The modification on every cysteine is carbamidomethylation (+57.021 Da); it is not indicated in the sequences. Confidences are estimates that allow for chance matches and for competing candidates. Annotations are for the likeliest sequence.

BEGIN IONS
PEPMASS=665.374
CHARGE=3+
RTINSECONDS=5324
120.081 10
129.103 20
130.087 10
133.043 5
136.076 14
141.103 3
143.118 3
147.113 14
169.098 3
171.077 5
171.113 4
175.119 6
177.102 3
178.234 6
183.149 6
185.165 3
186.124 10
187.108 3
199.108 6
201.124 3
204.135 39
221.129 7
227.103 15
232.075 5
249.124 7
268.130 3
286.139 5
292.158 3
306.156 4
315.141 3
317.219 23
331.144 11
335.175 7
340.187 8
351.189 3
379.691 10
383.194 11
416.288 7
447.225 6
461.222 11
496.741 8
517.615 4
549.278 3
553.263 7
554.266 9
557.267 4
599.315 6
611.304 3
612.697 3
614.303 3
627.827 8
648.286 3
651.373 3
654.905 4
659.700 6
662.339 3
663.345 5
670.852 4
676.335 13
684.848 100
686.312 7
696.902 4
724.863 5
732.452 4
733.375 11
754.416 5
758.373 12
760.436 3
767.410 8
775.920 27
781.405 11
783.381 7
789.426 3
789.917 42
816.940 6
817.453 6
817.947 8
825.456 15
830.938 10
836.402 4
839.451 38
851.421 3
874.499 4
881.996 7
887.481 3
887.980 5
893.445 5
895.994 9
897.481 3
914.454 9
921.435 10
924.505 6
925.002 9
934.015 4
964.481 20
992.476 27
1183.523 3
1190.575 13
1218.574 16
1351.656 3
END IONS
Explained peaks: -
Proposed peptide: no confident match

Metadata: organism=Homo sapiens. The study examines newly synthesised proteins in human intervertebral disc tissue to compare young (scoliosis surgery) and aged degenerated discs. Nucleus pulposus and annulus fibrosus explants were cultured ex vivo with heavy arginine and lysine so that only newly made proteins carry the label. Experimental condition: material: nucleus pulposus; clinical group: adolescent idiopathic scoliosis (young, non-degenerated); treatment: ex vivo explant culture with heavy arginine and lysine in hypoxia (1% oxygen); time: 7 days; medium: arginine- and lysine-free alpha-MEM with 10% dialysed FBS, Arg6 and Lys4. Digested with trypsin. These are HCD spectra acquired on Orbitrap Fusion Lumos.